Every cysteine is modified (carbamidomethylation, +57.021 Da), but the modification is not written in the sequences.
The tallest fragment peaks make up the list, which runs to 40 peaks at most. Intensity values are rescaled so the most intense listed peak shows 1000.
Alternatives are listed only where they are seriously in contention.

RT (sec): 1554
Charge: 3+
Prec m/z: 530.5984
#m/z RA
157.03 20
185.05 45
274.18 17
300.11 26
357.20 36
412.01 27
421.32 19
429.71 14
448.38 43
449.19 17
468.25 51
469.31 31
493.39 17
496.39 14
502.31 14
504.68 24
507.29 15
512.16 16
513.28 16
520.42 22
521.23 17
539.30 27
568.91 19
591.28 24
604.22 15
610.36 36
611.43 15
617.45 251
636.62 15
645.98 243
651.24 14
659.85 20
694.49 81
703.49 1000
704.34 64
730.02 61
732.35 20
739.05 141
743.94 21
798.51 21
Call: LADGPAGPAWEHNVR
ID confidence: 99%
Mods: none | Calculated monoisotopic mass: 1588.7746 Da | Precursor mass error: -0.8 ppm | Backbone bonds with an ion: 5 of 14 | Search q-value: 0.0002 | Order not fixed by the main ion series: P5-G7, P8-R15
Fragment assignments: 185.05: b2, 300.11: b3, 357.20: b4, 504.68: y8^2, 617.45: y11^2, 645.98: y12^2, 694.49: y13-18^2, 703.49: y13^2, 739.05: y14^2

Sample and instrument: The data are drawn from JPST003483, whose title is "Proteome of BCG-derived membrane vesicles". Biological source: Mycobacterium tuberculosis variant bovis BCG. The protease used was trypsin. Recorded on LTQ Orbitrap Velos Pro. Fragments were measured at unit resolution, so match them within 0.5 m/z.